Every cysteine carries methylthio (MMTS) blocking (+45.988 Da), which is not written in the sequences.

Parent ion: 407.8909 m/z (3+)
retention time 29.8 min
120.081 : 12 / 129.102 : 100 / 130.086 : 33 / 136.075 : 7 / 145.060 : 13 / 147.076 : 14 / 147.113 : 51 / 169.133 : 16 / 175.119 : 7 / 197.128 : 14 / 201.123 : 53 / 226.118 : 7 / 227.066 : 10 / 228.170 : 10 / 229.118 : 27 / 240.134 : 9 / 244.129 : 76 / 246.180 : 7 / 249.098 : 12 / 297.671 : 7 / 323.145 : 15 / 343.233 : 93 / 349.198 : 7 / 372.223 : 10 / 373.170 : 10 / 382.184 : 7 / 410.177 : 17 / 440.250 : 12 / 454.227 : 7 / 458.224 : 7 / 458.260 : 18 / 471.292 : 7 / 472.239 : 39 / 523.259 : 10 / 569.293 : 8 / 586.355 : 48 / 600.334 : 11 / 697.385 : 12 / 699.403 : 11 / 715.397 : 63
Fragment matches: {"y1 +Q": 147.076, "y2 +P": 244.129, "y3 +K": 372.223, "y4 +V": 471.292, "y5 +E": 600.334, "y6 +V": 699.403, "b2 +SG": 145.060, "b4 +QH": 410.177, "b5 +I": 523.259, "y2-H2O": 226.118, "a4": 382.184}
Candidate peptides:
1. SGQHIVEVKPQ (0.99)
PTMs: none | Theoretical neutral mass: 1220.6513 Da | Error: -0.4 ppm | Bonds covered: 8 of 10 | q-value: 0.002 | Neutral mass: 1220.651 Da | Cleavage: one end was not made by the enzyme

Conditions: Sample from Marchantia polymorpha. enzyme=trypsin. Spectra were recorded on Orbitrap Exploris 480 using HCD fragmentation.